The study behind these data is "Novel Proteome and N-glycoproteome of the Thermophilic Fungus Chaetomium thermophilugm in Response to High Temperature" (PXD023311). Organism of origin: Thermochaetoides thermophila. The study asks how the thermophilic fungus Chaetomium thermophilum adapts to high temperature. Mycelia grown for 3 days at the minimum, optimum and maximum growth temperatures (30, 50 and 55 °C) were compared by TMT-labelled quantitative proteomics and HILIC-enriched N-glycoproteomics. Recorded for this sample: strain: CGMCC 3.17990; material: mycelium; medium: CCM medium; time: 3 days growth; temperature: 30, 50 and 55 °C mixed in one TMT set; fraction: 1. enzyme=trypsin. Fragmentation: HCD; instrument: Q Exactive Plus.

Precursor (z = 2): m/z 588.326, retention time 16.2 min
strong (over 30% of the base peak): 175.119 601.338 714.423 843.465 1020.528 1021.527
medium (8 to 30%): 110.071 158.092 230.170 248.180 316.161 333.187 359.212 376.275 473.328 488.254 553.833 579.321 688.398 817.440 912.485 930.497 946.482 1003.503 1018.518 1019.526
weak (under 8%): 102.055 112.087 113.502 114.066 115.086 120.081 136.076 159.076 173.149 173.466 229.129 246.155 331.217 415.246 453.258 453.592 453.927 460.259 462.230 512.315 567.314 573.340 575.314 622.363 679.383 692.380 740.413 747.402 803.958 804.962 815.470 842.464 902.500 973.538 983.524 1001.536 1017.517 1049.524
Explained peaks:
- y1+, 175.119
- y2+, 246.155
- y3+, 333.187
- y4+, 462.230
- y5+, 575.314
- y6+, 688.398
- y7+, 817.440
- b1+, 359.212
- b2+, 488.254
- b3+, 601.338
- b4+, 714.423
- b5+, 843.465
- b6+, 930.497
- b7+, 1001.536
- y1-NH3+, 158.092
- y2-NH3+, 229.129
- y3-NH3+, 316.161
- b6-H2O+, 912.485
- b7-H2O+, 983.524
- a1+, 331.217
- a2+, 460.259
- a3+, 573.340
- a5+, 815.470
- a6+, 902.500
- a7+, 973.538
- parent-H2O++, 579.321
- int SA, 159.076
- Imm-E, 102.055
- Imm-R-NH3, 112.087
- whole tag, 230.170
Possible sequences: {"(+229.16)-EEILESAR": 0.99}
Share of listed intensity explained: 54%; Taxon: Chaetomium thermophilum; Measured neutral mass: 1174.637 Da; Residues the ladder does not order: none